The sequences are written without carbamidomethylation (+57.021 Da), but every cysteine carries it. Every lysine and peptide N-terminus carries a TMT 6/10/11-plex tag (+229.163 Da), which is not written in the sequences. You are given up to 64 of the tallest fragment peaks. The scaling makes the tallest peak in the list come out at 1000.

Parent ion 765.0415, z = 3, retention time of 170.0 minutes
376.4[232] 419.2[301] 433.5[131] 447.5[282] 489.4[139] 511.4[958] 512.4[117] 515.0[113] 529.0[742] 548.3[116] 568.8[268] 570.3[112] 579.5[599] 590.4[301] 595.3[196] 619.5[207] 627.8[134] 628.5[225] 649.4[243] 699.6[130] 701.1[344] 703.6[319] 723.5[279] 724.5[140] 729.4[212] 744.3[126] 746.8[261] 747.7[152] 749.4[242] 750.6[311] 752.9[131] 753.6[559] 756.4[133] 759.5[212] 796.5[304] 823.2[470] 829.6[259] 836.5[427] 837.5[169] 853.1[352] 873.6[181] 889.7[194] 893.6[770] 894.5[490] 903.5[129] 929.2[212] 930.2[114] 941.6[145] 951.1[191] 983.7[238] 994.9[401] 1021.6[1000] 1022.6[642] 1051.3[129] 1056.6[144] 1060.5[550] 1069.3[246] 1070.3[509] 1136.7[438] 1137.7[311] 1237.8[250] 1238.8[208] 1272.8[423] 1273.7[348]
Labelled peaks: 419.2 = y3, 511.4 = y8++, 548.3 = y4, 568.8 = y9++, 579.5 = b8++, 619.5 = y10++, 649.4 = y5, 701.1 = y11++, 723.5 = b4, 724.5 = b4 iso1, 729.4 = y12++, 749.4 = b11++, 759.5 = precursor-H2O+++, 796.5 = y6, 823.2 = b12++, 836.5 = b5, 837.5 = b5 iso1, 873.6 = b13++, 893.6 = b6, 894.5 = b6 iso1, 929.2 = b14-H2O++, 994.9 = b15++, 1021.6 = y8, 1022.6 = y8 iso1, 1051.3 = b16-H2O++, 1056.6 = b7, 1136.7 = y9, 1137.7 = y9 iso1, 1237.8 = y10, 1238.8 = y10 iso1, 1272.8 = b9, 1273.7 = b9 iso1
Call: FTNMLGYTDPQFTELMR (99%)
Molecular formula: C100[13C]4H158N23[15N]O30S2; Calculated mass: 2292.1122 Da; Precursor error: -4.1 ppm; Intensity explained: 60%; Bonds covered: 11 of 16; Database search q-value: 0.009; Order taken from the database: F1-M4, P10-Q11, M16-R17

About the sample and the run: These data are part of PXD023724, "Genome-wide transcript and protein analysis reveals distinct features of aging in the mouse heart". Sample from Mus musculus. Sample conditions: strain: Diversity Outbred; material: heart; mixed in run: 10 mice of ages 6, 12 and 18 months, both sexes. Cleavage enzyme: trypsin. Note that the data were acquired on Orbitrap Fusion with CID fragmentation. MS2 resolution: low (0.5 m/z tolerance).